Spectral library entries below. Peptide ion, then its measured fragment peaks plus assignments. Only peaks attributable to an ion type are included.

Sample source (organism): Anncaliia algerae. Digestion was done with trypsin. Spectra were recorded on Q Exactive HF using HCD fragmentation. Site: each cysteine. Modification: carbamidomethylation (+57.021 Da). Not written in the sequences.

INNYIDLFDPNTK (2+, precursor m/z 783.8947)
120.081	41	Imm-F
129.102	20	y1-H2O
130.087	21	y1-NH3
136.076	49	Imm-Y
147.112	24	y1
200.138	27	a2
228.135	40	b2
342.176	33	b3
441.244	23	y4-H2O
459.254	100	y4
721.340	24	y6
949.462	33	y8
Confidence: 0.99

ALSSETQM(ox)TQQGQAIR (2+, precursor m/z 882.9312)
157.133	74	a2
175.119	100	y1
185.129	64	b2
288.203	71	y2
359.240	65	y3
544.321	96	y5
672.377	64	y6
800.441	53	y7
901.478	91	y8
984.519	42	y9-CH4SO
1112.578	36	y10-CH4SO
Confidence: 0.99

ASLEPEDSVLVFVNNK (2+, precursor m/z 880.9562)
129.102	26	y1-H2O
227.102	20	internal-EP
243.134	28	internal-LE
254.149	100	b3-H2O
342.128	33	internal-PED
358.169	18	y3-NH3
375.198	40	y3
401.204	17	b4
474.269	28	y4
621.341	70	y5
680.854	24	y12^2+
720.396	26	y6
833.493	30	y7
1019.571	18	y9
1134.594	18	y10
1360.698	45	y12
Confidence: 0.99

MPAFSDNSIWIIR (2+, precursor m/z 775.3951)
104.053	25	Imm-M
120.081	38	Imm-F
141.102	29	internal-PA-CO
169.097	45	internal-PA
175.119	78	y1
183.112	19	internal-SI-H2O
201.106	14	a2
201.123	100	internal-SI
229.099	18	b2
300.137	65	b3
300.169	12	internal-IW
316.165	19	internal-PAF
587.369	16	y4
787.470	16	y6
901.529	24	y7
1016.552	18	y8
1103.574	44	y9
1250.644	36	y10
1321.693	36	y11
Confidence: 0.99

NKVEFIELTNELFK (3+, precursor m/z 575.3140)
102.055	46	Imm-E
120.081	100	Imm-F
129.102	50	y1-H2O
130.086	32	y1-NH3
147.113	53	y1
216.099	35	internal-TN
294.184	35	y2
342.212	31	b3
345.140	33	internal-TNE
407.265	40	y3
601.304	28	b5-NH3
618.326	63	b5
650.354	36	y5
751.390	57	y6
864.483	34	y7
993.530	52	y8
Confidence: 0.99